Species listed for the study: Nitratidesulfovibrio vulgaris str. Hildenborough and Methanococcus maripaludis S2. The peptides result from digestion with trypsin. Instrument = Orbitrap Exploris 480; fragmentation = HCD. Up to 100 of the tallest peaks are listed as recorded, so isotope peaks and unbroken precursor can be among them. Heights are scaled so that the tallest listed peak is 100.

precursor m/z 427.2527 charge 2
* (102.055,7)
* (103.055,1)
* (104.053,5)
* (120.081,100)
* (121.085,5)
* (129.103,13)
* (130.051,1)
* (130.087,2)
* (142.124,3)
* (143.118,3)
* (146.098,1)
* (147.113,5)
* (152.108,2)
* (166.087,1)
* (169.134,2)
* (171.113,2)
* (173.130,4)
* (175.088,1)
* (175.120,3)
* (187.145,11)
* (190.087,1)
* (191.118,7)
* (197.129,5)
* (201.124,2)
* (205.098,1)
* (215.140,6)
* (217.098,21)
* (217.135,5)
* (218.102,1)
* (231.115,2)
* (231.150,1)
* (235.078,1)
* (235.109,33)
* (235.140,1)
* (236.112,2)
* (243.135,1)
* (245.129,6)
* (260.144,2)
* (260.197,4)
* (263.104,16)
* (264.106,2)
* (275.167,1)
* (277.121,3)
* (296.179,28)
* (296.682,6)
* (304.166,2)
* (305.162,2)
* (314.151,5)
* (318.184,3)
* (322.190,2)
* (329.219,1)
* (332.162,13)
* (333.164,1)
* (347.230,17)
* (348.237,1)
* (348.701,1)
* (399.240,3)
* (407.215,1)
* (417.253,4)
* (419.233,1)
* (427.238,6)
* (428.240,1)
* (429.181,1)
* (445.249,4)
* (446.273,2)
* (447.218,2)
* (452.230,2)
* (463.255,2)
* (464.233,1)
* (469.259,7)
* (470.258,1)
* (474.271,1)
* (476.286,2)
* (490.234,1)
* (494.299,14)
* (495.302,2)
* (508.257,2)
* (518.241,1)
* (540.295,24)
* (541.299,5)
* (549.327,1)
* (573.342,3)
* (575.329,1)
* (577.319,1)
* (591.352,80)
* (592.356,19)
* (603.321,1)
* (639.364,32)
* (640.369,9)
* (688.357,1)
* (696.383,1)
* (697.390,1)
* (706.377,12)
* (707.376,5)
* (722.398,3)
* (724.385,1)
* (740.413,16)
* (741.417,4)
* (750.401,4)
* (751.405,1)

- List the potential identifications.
  LTVAFFR
Confidence: 0.99

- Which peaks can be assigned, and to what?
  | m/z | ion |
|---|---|
| 175.12 | y(1) +R |
| 322.19 | y(2) +F |
| 469.26 | y(3) +F |
| 540.30 | y(4) +A |
| 639.36 | y(5) +V |
| 740.41 | y(6) +T |
| 215.14 | b(2) +LT |
| 305.16 | y(2)-17 |
| 452.23 | y(3)-17 |
| 722.40 | y(6)-18 |
| 197.13 | b(2)-18 |
| 187.15 | a(2) |
| 318.18 | int VAF |
| 419.23 | int TVAF |
| 120.08 | immonium F |
| 121.09 | immonium F M+1 |
| 470.26 | y(3) M+1 |
| 541.30 | y(4) M+1 |
| 640.37 | y(5) M+1 |
| 741.42 | y(6) M+1 |
Likely interfering peptide: FDPFSLK [z=2] - y(1) 147.11, y(2) 260.20, b(2) 263.10, y(3) 347.23, y(4) 494.30, y(5) 591.35, y(6) 706.38